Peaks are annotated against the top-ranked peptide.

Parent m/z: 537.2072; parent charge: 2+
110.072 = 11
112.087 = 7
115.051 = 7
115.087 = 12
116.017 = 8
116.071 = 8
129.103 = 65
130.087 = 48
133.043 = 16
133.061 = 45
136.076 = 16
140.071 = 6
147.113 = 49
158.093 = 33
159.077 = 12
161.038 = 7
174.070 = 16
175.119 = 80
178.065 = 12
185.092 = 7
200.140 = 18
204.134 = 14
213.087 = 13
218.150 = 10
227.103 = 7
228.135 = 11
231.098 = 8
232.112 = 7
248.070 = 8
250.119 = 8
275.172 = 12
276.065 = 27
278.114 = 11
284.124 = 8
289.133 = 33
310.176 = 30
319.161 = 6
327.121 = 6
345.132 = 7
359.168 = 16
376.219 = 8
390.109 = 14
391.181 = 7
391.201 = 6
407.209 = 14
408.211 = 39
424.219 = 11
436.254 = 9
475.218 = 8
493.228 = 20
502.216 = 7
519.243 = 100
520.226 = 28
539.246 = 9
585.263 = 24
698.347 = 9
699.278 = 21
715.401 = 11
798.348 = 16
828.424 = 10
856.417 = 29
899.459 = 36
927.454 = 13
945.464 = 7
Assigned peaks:
129.103	y1-H2O+
130.087	y1-NH3+
133.043	Imm-C(cam)
136.076	Imm-Y
147.113	y1+
248.070	a2+
276.065	b2+
310.176	y2+
424.219	y3+
539.246	y4+
699.278	y5+
798.348	y6+
Proposed sequence: DC[Carbamidomethyl]VC[Carbamidomethyl]DNYK (firm, 99%)
Calculated monoisotopic mass: 1072.3954 Da | Precursor error: +4.2 ppm | Explained intensity: 27% | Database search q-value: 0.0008 | From protein: Epithelial cell adhesion molecule (Epcam, Q99JW5) | Location: 26-33 | Taxon: Mus musculus | Neutral mass: 1072.400 Da | Order not shown by the fragments: D1-C2

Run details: Sample source (organism): Mus musculus. Sample details: strain: C57BL/6J; material: isolated lung alveolar type 2 cells; genotype: Sftpc I73T knock-in with Emc3 deletion in AT2 cells (I73T/CreERT;Emc3 flox/flox). Protein cleavage by trypsin. These are HCD spectra acquired on Q Exactive HF.